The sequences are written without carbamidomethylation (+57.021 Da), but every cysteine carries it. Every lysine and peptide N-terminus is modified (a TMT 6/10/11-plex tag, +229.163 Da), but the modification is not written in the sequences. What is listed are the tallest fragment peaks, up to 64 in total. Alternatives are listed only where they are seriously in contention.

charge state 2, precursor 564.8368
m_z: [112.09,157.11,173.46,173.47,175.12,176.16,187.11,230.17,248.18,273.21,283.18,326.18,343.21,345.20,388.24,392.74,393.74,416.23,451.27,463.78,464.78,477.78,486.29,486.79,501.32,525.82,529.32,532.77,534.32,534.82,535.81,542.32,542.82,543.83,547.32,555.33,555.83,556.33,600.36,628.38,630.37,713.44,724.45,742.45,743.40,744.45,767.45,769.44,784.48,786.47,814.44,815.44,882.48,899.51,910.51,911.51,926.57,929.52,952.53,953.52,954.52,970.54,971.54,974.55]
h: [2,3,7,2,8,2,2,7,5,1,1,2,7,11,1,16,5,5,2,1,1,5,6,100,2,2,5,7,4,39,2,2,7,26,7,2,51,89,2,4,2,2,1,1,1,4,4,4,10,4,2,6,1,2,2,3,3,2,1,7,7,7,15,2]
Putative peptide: N(deam)AITRPAR [99%]
Mods: deamidation on N1
Formula: C45[13C]4H86N15[15N]O14
Precursor mass error: -2.1 ppm
Explained intensity: 45%
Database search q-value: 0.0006
Species: Chaetomium thermophilum
Observed mass: 1127.659 Da
Order not fixed by the main ion series: P6-A7
Assignments: 112.09 imm(R-NH3); 157.11 y1-H2O; 175.12 y1; 230.17 intact tag; 326.18 y3-NH3; 343.21 y3; 345.20 b1; 388.24 a2; 392.74 y7^2; 393.74 b5^2; 416.23 b2; 477.78 b7^2; 501.32 a3; 529.32 b3; 555.83 p-H2O^2; 556.33 p-NH3^2; 600.36 y5; 630.37 b4; 713.44 y6; 767.45 y7-NH3; 769.44 b5-NH3; 784.48 y7; 786.47 b5

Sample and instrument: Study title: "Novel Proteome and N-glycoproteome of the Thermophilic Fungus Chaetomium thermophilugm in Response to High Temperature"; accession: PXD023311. Sample source (organism): Thermochaetoides thermophila. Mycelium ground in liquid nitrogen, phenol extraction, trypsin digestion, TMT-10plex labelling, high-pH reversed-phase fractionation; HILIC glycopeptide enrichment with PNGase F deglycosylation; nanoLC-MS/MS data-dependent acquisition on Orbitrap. The sample: strain: CGMCC 3.17990; material: mycelium; medium: CCM medium; time: 3 days growth; temperature: 30, 50 and 55 °C mixed in one TMT set; fraction: 13. The enzyme used for digestion was trypsin. Instrument used: Q Exactive Plus. Fragmentation used: HCD.